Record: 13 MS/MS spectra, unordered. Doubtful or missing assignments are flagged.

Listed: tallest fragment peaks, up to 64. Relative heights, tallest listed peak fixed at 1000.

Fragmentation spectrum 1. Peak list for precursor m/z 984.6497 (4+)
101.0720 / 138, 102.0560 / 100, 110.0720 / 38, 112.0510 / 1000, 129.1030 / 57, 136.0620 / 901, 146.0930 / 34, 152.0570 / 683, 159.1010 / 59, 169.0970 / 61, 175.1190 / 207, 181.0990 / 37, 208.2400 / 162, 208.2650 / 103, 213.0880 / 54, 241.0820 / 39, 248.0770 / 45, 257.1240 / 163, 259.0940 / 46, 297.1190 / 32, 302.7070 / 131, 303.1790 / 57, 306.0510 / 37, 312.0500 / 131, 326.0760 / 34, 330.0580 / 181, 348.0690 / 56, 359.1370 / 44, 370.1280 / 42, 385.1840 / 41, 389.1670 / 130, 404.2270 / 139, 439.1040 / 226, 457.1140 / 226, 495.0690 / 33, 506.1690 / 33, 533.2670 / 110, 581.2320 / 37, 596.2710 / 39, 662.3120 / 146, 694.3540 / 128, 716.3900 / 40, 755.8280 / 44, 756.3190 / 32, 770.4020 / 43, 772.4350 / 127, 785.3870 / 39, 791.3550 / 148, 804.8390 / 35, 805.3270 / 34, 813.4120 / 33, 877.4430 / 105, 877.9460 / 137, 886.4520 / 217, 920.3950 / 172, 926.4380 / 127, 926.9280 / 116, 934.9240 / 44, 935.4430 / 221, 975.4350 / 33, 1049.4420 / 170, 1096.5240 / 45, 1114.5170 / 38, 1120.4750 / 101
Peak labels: 175.1190 y1; 920.3950 y7; 1049.4420 y8; 257.1240 b3; 791.3550 y6; 662.3120 y5; 404.2270 y3; 101.0720 a2; 533.2670 y4; 1120.4750 y9; 102.0560 immonium E; 303.1790 y2; 385.1840 b4; 596.2710 b6-H3PO4; 110.0720 immonium H; 804.8390 b16-NH3(2+)
Candidate peptides:
1) AGQQQT(ph)PAATGPQHDGAQEEEAGDETEAEEEEETQR picked at isotope +2	0.55
2) AGQQQTPAATGPQHDGAQEEEAGDET(ph)EAEEEEETQR picked at isotope +2	0.15
3) AGQQQTPAAT(ph)GPQHDGAQEEEAGDETEAEEEEETQR picked at isotope +2	0.10

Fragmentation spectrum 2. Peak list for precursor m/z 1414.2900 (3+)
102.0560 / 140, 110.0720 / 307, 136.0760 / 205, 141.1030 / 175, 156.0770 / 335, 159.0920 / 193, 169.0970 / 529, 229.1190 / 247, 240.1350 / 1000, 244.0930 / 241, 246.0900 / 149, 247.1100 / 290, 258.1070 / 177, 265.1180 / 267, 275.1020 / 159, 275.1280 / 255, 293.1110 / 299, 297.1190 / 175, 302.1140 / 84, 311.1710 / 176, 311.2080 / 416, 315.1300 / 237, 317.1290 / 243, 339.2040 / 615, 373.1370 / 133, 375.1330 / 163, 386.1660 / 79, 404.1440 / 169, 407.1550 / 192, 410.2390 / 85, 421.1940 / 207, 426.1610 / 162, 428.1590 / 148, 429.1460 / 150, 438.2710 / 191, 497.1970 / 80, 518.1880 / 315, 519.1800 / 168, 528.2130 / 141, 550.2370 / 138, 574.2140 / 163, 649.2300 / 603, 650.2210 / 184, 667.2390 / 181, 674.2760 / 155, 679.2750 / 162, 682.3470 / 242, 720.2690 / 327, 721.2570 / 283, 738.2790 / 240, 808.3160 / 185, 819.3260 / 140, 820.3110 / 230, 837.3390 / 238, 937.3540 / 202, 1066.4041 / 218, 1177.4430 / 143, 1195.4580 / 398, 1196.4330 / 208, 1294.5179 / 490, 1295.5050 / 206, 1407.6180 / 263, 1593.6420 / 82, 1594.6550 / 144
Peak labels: 240.1350 int. AAP; 339.2040 int. PAAV; 649.2300 b5-H2O; 169.0970 int. AP; 1294.5179 y11; 1195.4580 y10; 156.0770 y1; 720.2690 b6-H2O; 518.1880 b4-H2O; 110.0720 immonium H; 293.1110 b2; 721.2570 b6-NH3; 265.1180 a2; 1407.6180 y12; 229.1190 int. VE; 317.1290 int. NMA; 244.0930 int. EN; 738.2790 b6; 837.3390 b7; 315.1300 int. EGQ; 820.3110 b7-NH3; 1066.4041 y9; 421.1940 y4; 136.0760 immonium Y; 937.3540 y8; 159.0920 immonium W; 407.1550 int. YEN; 438.2710 int. PAAVV; 808.3160 y7; 650.2210 b5-NH3; 667.2390 b5; 258.1070 int. QE; 311.1710 int. AAAP; 297.1190 int. EGQ-H2O; 141.1030 int. AP-CO; 404.1440 b3-H2O; 519.1800 b4-NH3; 375.1330 int. ENM; 679.2750 y6; 275.1020 b2-H2O; 246.0900 int. NM; 1177.4430 y10-H2O; 102.0560 a1; 819.3260 b7-H2O; 550.2370 y5; 373.1370 int. EGAD; 302.1140 int. DW; 386.1660 int. QEGA
Candidate peptides:
1) EYENMAVEVEGQEGADAAAPAAVVEDWLVEEEEEEGAHH picked at isotope +2	0.90
PTMs: none
Calculated mass: 4237.8182 Da
From protein: ATP synthase subunit H (NCU03199, Q7SGX0)
Species: Neurospora crassa

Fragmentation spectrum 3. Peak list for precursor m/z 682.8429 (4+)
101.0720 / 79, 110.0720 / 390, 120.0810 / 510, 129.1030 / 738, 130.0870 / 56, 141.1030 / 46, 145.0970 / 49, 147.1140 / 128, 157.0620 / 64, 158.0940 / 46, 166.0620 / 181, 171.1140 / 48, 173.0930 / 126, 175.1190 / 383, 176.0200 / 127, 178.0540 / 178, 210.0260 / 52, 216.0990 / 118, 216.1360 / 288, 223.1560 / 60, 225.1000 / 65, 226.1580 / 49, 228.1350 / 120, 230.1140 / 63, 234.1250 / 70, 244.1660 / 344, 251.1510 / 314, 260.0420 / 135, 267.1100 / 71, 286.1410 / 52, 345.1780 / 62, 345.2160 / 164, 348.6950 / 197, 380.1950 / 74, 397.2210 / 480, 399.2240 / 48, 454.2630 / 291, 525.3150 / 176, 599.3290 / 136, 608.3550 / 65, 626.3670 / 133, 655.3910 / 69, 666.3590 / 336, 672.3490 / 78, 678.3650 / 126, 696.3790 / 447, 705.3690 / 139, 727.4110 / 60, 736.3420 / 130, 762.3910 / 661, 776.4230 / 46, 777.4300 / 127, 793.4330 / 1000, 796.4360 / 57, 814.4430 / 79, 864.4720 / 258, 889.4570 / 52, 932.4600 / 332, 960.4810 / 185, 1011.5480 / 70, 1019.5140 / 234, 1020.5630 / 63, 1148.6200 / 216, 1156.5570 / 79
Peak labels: 793.4330 y7; 120.0810 immonium F; 397.2210 y7(2+); 696.3790 y6; 110.0720 immonium H; 175.1190 y1; 932.4600 b18(2+); 251.1510 int. IH; 864.4720 y8; 348.6950 y6(2+); 525.3150 b5; 599.3290 y5; 626.3670 b6; 173.0930 int. AT; 678.3650 y6-H2O; 228.1350 int. NL; 216.0990 int. SQ; 101.0720 immonium Q; 814.4430 b8; 672.3490 b13(2+); 1011.5480 y9; 608.3550 b6-H2O; 223.1560 int. IH-CO; 727.4110 b7; 796.4360 b8-H2O; 145.0970 int. AT-CO; 158.0940 y1-NH3
Candidate peptides:
1) RPSIATTSSSQNLDNGSFAPPSSIHR picked at isotope +1	0.75
2) RPSIATTSSSQNLDN(deam)GSFAPPSSIHR	0.10
From protein: M protein, serotype 2.1 (NCU08962, Q7S7F2)
Species: Neurospora crassa

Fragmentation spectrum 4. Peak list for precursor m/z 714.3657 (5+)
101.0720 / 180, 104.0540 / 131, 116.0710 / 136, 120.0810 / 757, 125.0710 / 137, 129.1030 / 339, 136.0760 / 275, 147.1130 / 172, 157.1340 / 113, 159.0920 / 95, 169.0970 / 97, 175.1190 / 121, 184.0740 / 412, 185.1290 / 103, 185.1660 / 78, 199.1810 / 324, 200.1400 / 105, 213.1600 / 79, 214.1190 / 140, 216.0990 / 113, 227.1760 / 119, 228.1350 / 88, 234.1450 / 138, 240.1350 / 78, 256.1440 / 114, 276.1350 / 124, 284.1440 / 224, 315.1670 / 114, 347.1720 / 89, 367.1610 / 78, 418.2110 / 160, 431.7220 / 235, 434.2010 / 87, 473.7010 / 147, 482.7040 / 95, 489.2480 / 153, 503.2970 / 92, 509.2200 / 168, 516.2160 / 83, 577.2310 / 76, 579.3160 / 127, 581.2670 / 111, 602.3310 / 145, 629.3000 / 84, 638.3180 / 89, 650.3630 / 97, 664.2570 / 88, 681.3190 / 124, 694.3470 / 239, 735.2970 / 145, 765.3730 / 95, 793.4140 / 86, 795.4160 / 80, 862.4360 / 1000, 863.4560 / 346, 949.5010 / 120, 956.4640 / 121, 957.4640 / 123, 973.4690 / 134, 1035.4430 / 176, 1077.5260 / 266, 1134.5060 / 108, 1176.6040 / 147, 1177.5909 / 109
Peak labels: 862.4360 y8; 120.0810 immonium F; 129.1030 y1-H2O; 199.1810 int. LI-CO; 1077.5260 y10; 694.3470 y6; 431.7220 y8(2+); 101.0720 immonium Q; 1035.4430 b10; 147.1130 y1; 509.2200 b10-H2O(2+); 1176.6040 y11; 473.7010 b9-H2O(2+); 735.2970 b7; 214.1190 int. VN; 234.1450 y2; 973.4690 y9-NH3; 104.0540 immonium M; 579.3160 y5; 681.3190 b13(2+); 276.1350 int. AGF; 227.1760 int. LI; 315.1670 int. VSQ; 216.0990 int. SQ; 157.1340 int. IA-CO; 1134.5060 b11; 200.1400 int. NL-CO; 185.1290 int. IA; 169.0970 int. PA; 482.7040 b9(2+); 765.3730 y7; 347.1720 a3; 664.2570 b6; 228.1350 int. NL; 629.3000 int. PADTML; 516.2160 int. PADTM; 213.1600 int. IV; 185.1660 int. IV-CO; 577.2310 b5
Candidate peptides:
1) KDMSDSAQTAVNLGSGLIAGFAAAIVSQPADTMLSK picked at isotope +2	0.85
PTMs: none
Calculated mass: 3564.7804 Da
From protein: Mitochondrial phosphate carrier protein (NCU05390, Q1K8S4)
Species: Neurospora crassa

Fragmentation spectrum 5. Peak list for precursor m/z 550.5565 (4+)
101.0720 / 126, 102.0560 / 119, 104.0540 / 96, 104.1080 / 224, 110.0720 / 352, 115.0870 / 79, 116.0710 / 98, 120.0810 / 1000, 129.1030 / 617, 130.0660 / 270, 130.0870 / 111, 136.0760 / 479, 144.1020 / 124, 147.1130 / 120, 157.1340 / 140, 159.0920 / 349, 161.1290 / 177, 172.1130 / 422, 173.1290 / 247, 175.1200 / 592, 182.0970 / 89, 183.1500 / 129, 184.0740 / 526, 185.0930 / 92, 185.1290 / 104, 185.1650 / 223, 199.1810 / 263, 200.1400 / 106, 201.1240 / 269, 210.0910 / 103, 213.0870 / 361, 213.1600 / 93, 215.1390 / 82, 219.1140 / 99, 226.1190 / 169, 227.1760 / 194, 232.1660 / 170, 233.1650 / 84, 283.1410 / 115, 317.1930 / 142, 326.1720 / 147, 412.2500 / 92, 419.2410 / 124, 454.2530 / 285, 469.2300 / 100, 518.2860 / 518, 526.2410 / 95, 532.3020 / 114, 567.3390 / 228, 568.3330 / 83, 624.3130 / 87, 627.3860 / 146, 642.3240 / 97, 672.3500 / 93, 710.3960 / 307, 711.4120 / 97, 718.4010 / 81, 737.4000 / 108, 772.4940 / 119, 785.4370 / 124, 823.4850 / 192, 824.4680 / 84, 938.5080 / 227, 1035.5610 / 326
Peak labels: 175.1200 y1; 518.2860 y9(2+); 110.0720 immonium H; 159.0920 immonium W; 1035.5610 y9; 710.3960 y6; 454.2530 y4; 567.3390 y5; 938.5080 y8; 823.4850 y7; 226.1190 b5-NH3(2+); 326.1720 int. PDI; 317.1930 y3; 101.0720 immonium Q; 283.1410 int. PGQ; 469.2300 int. PDIE(me); 219.1140 y4-NH3(2+); 526.2410 int. PGQGW; 412.2500 y7(2+)
Candidate peptides:
1) ANKPGQGWLIVPDIE(me)LHAAR	0.40

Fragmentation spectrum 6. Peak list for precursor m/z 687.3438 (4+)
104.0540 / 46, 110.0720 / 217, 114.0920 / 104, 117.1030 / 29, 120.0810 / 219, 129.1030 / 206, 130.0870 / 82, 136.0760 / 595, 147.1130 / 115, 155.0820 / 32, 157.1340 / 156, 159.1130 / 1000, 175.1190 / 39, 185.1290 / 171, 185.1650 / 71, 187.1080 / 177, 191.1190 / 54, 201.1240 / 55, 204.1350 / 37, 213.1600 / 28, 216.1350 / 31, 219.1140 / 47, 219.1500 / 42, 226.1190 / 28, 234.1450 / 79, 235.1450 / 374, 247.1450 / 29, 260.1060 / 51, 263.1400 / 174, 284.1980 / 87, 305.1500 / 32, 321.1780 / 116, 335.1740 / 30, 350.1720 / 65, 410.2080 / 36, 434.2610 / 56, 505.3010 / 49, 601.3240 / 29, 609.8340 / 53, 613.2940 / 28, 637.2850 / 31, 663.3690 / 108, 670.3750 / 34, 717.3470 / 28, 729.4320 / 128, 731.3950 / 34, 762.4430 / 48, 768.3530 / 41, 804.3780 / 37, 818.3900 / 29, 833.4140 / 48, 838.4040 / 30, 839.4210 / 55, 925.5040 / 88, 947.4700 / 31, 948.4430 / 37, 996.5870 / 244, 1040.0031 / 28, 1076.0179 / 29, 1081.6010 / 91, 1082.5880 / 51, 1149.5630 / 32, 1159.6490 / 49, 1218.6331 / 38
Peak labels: 159.1130 a2; 136.0760 immonium Y; 235.1450 int. VY-CO; 120.0810 immonium F; 110.0720 immonium H; 129.1030 y1-H2O; 187.1080 b2; 263.1400 int. VY; 185.1290 int. AL; 157.1340 int. AL-CO; 321.1780 y3; 147.1130 y1; 663.3690 y7; 1081.6010 y11; 925.5040 y9; 130.0870 y1-NH3; 234.1450 y2; 350.1720 b3; 434.2610 y4; 201.1240 int. LS; 191.1190 int. FA-CO; 609.8340 y12(2+); 505.3010 y5; 762.4430 y8; 219.1140 int. FA; 104.0540 immonium M; 219.1500 int. VF-CO; 1218.6331 y12; 410.2080 int. YVF; 216.1350 y2-H2O; 601.3240 y12-NH3(2+); 247.1450 int. VF; 1040.0031 y20(2+); 717.3470 y21(3+)
Candidate peptides:
1) SVYVFAGSKDDQVMHGVYVGTALSSK picked at isotope +1	0.75
2) SVYVFAGSKDDQ(deam)VMHGVYVGTALSSK	0.10
From protein: Alanine--tRNA ligase (ALA1, Q7SHP9)
Species: Neurospora crassa

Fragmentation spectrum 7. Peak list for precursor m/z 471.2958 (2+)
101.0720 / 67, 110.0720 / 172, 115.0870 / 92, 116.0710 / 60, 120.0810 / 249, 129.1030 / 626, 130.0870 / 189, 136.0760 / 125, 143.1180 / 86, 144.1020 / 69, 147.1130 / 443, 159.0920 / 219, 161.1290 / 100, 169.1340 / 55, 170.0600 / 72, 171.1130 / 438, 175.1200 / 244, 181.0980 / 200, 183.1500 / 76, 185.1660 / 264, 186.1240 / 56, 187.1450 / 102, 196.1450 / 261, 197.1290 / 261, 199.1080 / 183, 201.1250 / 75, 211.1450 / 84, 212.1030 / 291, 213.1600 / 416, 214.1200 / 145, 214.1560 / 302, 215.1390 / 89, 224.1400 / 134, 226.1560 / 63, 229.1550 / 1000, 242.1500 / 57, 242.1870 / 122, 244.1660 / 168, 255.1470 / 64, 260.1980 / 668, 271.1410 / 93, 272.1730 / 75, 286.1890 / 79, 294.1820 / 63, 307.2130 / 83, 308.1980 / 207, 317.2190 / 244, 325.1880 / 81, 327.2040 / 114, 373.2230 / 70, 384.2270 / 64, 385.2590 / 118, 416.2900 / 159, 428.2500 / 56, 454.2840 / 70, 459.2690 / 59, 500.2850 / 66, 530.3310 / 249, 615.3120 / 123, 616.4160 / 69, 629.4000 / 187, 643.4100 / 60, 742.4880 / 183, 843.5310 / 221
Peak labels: 171.1130 b2; 530.3310 y4; 175.1200 y1; 143.1180 a2; 101.0720 immonium Q; 643.4100 y5
Candidate peptides:
1) VAQLVLE(me)R	0.40

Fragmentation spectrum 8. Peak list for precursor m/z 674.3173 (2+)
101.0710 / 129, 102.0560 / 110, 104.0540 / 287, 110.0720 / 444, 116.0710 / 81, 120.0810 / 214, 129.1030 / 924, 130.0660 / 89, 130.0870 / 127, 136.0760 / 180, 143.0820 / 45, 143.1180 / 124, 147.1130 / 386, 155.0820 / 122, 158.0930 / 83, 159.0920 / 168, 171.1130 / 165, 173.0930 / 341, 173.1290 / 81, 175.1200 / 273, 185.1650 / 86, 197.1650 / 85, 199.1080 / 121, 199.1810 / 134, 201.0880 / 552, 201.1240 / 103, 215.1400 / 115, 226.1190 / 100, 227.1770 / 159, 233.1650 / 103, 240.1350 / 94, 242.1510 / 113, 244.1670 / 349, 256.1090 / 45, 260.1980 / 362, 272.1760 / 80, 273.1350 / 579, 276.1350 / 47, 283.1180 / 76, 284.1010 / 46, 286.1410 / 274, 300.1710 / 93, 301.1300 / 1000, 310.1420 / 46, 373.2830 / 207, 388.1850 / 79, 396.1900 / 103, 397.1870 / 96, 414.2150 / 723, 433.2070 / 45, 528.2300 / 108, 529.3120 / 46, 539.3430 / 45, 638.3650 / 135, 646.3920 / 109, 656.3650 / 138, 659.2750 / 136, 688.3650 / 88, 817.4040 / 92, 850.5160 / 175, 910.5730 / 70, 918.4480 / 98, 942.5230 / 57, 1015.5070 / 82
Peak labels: 129.1030 y1-H2O; 201.0880 b2; 147.1130 y1; 244.1670 y2; 173.0930 a2; 104.0540 immonium M; 659.2750 b6; 130.0870 y1-NH3; 102.0560 immonium E; 528.2300 int. PTEAE; 918.4480 y8; 817.4040 y7; 688.3650 y6; 1015.5070 y9
Candidate peptides:
1) AEMPTEAEMLPK picked at isotope +1	0.99
PTMs: none
Calculated mass: 1345.6258 Da
From protein: Large ribosomal subunit protein mL60 (mrpl31, U9W8F2)
Species: Neurospora crassa

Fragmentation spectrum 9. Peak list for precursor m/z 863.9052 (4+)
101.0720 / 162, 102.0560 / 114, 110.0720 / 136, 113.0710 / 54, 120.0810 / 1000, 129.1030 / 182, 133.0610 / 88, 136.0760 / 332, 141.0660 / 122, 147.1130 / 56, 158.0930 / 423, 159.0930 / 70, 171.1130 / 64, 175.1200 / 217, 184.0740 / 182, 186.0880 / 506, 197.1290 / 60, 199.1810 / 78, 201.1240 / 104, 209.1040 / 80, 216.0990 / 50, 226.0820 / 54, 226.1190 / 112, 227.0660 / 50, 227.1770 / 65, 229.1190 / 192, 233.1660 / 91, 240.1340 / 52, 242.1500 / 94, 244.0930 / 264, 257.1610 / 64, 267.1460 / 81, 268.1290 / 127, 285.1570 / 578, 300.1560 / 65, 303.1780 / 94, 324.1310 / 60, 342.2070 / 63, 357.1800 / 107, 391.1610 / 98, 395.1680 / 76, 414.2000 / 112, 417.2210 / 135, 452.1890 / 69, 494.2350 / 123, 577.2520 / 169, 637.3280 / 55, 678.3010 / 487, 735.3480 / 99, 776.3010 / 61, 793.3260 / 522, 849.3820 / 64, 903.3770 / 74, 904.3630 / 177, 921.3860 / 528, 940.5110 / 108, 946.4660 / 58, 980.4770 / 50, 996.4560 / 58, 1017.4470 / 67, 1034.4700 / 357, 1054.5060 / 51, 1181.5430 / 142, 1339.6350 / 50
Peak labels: 120.0810 immonium F; 285.1570 b3; 921.3860 y7; 793.3260 y6; 186.0880 b2; 678.3010 y5; 158.0930 a2; 1034.4700 y8; 136.0760 immonium Y; 244.0930 int. DQ; 175.1200 y1; 229.1190 int. VE; 904.3630 y7-NH3; 577.2520 y4; 101.0720 immonium Q; 1181.5430 y9; 110.0720 immonium H; 417.2210 y3; 268.1290 b3-NH3; 102.0560 immonium E; 414.2000 b4; 357.1800 int. IDQ; 201.1240 int. VE-CO; 391.1610 int. DQF; 303.1780 y2; 242.1500 int. LQ; 267.1460 b3-H2O; 199.1810 int. LI-CO; 903.3770 y7-H2O; 452.1890 y7-H2O(2+); 1017.4470 y8-NH3; 227.1770 int. LI; 300.1560 int. AVE; 171.1130 int. AV; 257.1610 a3; 776.3010 y6-NH3; 1339.6350 b13; 216.0990 int. DQ-CO
Candidate peptides:
1) NAVEAGFDGVEIHGANGYLIDQFLQDTC(cam)NQR picked at isotope +1	0.55
2) NAVEAGFDGVEIHGAN(deam)GYLIDQFLQDTC(cam)NQR	0.30
From protein: 12-oxophytodienoate reductase 1 (mig-3, Q7RWB4)
Species: Neurospora crassa

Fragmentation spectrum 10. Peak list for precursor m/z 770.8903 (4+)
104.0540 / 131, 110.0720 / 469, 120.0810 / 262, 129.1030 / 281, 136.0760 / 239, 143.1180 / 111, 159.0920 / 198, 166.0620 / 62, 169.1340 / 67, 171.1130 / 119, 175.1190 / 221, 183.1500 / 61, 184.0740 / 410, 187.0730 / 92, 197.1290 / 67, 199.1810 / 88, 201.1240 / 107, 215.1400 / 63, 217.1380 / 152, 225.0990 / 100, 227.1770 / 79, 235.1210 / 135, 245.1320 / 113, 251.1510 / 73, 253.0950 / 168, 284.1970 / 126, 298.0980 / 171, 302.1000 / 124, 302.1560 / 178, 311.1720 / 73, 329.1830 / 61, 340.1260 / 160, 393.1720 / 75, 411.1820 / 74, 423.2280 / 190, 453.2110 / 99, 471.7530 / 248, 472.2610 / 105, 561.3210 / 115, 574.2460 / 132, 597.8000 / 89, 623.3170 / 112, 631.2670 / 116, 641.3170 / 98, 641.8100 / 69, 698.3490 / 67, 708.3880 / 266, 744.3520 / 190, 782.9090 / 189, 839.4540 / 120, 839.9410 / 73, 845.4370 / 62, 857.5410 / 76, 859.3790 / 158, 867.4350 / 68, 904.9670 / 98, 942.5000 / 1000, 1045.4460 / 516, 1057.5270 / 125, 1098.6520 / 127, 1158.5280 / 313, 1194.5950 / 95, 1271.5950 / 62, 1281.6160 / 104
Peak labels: 942.5000 y7; 1045.4460 b9; 110.0720 immonium H; 1158.5280 b10; 708.3880 y5; 120.0810 immonium F; 471.7530 y7(2+); 136.0760 immonium Y; 175.1190 y1; 423.2280 y6(2+); 744.3520 b6; 782.9090 y13(2+); 302.1560 int. MLG; 298.0980 b2; 253.0950 int. HD; 340.1260 int. SHD; 859.3790 b7; 217.1380 int. IM-CO; 235.1210 int. PH; 574.2460 b4; 104.0540 immonium M; 284.1970 int. LGL; 1057.5270 y8; 302.1000 int. DAD; 839.4540 y14(2+); 171.1130 int. GL; 631.2670 b5; 561.3210 y4; 245.1320 int. IM; 143.1180 int. GL-CO; 201.1240 int. LS; 1281.6160 y10; 225.0990 int. SH; 453.2110 int. LSHD; 904.9670 y15(2+); 641.3170 y10(2+); 1194.5950 y9; 187.0730 int. DA; 597.8000 y9(2+); 199.1810 int. LI-CO; 227.1770 int. LI; 393.1720 b3-H2O; 411.1820 b3
Candidate peptides:
1) HC(cam)LYGLDADLIMLGLLSHDPHFC(cam)LLR picked at isotope +1	0.99
PTMs: carbamidomethylation on C2 and carbamidomethylation on C23
Calculated mass: 3078.5242 Da
From protein: 5'-3' exoribonuclease 1 (NCU06678, Q7S7J5)
Species: Neurospora crassa

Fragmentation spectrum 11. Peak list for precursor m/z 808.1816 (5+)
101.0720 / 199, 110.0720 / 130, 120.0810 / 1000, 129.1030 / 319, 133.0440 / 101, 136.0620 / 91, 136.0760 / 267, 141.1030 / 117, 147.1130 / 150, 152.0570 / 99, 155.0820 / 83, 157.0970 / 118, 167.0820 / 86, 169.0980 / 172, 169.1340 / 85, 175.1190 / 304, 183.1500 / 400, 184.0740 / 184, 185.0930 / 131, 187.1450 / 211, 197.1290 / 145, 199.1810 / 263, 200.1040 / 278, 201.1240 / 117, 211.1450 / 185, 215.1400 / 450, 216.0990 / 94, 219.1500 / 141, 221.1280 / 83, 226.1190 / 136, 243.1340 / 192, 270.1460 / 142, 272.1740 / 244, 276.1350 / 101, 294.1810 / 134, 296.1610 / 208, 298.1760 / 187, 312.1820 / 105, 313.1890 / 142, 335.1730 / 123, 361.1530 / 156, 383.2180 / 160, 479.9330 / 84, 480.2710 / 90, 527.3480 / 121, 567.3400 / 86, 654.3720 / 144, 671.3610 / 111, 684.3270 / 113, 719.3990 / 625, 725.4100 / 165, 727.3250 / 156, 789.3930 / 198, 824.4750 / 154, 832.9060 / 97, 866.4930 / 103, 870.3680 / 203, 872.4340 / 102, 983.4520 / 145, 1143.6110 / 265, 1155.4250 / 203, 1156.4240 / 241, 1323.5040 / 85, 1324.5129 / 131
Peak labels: 120.0810 immonium F; 215.1400 a2; 175.1190 y1; 296.1610 b3-H2O; 101.0720 immonium Q; 789.3930 y15(2+); 243.1340 b2; 298.1760 int. SPI; 725.4100 y7; 383.2180 y3; 654.3720 y6; 313.1890 int. IAQ; 110.0720 immonium H; 684.3270 y13(2+); 312.1820 y2; 872.4340 y8; 832.9060 y16(2+); 567.3400 y5
Candidate peptides:
1) EIAQPTGDKTAAQFSVS(ph)PSTFQSPISSSSFM(ox)ASALAHR picked at isotope +1	0.40
2) EIAQPTGDKTAAQFS(ph)VSPSTFQSPISSSSFM(ox)ASALAHR picked at isotope +1	0.10
3) EIAQPTGDKT(ph)AAQFSVSPSTFQSPISSSSFM(ox)ASALAHR picked at isotope +1	0.10
4) EIAQPT(ph)GDKTAAQFSVSPSTFQSPISSSSFM(ox)ASALAHR picked at isotope +1	0.10

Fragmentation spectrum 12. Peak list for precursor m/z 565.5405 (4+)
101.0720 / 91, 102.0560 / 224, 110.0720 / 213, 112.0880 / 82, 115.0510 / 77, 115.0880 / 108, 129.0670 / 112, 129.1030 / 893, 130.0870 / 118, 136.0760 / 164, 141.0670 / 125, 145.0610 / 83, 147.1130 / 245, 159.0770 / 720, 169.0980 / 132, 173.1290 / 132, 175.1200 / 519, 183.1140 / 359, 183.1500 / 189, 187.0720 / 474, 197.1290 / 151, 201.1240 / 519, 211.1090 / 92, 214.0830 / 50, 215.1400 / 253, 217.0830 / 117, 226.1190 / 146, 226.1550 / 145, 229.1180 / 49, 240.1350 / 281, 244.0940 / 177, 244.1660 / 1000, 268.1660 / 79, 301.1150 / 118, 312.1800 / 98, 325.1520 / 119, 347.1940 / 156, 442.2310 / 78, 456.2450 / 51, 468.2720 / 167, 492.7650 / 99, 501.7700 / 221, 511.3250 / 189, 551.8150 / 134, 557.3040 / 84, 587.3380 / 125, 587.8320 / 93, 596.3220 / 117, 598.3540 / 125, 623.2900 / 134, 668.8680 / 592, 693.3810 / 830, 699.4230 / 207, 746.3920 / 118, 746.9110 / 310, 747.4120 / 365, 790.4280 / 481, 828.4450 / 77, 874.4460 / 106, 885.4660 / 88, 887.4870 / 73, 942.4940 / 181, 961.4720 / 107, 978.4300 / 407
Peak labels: 693.3810 y6; 175.1200 y1; 201.1240 a2; 102.0560 a1; 110.0720 immonium H; 468.2720 y4; 347.1940 y6(2+); 325.1520 b3-H2O; 596.3220 y5; 961.4720 b9-H2O; 312.1800 y2; 211.1090 b2-H2O; 101.0720 immonium Q; 112.0880 immonium R-NH3; 229.1180 b2
Candidate peptides:
1) EVNPNRPATISGSGGQPQGVHR picked at isotope +1	0.85
PTMs: none
Calculated mass: 2257.1312 Da
From protein: CCHC-type domain-containing protein (NCU00483, Q7RWU4)
Species: Neurospora crassa

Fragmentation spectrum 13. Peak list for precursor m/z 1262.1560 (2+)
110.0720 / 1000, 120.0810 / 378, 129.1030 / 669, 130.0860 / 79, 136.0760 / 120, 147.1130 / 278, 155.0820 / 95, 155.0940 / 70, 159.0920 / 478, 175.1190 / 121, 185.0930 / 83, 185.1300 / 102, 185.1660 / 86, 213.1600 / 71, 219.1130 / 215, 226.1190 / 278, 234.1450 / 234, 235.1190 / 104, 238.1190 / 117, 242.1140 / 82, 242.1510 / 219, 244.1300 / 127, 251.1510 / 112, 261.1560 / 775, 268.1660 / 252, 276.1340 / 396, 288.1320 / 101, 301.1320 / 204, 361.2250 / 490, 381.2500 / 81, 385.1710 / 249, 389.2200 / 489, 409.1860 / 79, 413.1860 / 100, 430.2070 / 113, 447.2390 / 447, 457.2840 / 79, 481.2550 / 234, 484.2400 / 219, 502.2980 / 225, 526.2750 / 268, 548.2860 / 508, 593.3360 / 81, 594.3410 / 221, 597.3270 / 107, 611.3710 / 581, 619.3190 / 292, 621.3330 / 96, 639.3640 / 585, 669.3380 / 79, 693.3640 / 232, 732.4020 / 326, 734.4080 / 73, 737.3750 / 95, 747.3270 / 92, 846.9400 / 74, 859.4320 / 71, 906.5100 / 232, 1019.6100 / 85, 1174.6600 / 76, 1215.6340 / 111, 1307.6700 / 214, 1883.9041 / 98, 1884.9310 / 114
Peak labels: 110.0720 immonium H; 261.1560 y2; 129.1030 y1-H2O; 639.3640 b6; 611.3710 a6; 548.2860 y4; 361.2250 a4; 389.2200 b4; 159.0920 immonium W; 447.2390 y3; 276.1340 b3; 120.0810 immonium F; 732.4020 y6; 619.3190 y5; 147.1130 y1; 268.1660 int. PGI; 385.1710 int. PSAE; 906.5100 b9; 502.2980 b5; 484.2400 int. PSAEV; 242.1510 int. AGL; 219.1130 b2; 1307.6700 b13; 301.1320 int. WN; 244.1300 y2-NH3; 430.2070 y3-NH3; 251.1510 int. IH; 1215.6340 y11; 597.3270 int. PSAEVL; 235.1190 int. HP; 185.1300 int. LA; 288.1320 int. TW; 737.3750 b15-H2O(2+); 155.0820 int. PG; 185.1660 int. VL-CO; 1019.6100 b10; 185.0930 int. PS; 381.2500 int. PGII; 130.0860 y1-NH3; 213.1600 int. VL
Candidate peptides:
1) FAGLIHPGIIGC(cam)APSAEVLATWNK picked at isotope +1	0.99
PTMs: carbamidomethylation on C12
Calculated mass: 2521.3152 Da
From protein: Formamidase (NCU02361, V5IMK5)
Species: Neurospora crassa

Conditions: Sample species: Neurospora crassa. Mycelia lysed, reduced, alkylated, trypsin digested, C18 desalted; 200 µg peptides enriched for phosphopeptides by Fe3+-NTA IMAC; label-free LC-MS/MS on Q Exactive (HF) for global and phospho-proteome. The protease used was trypsin.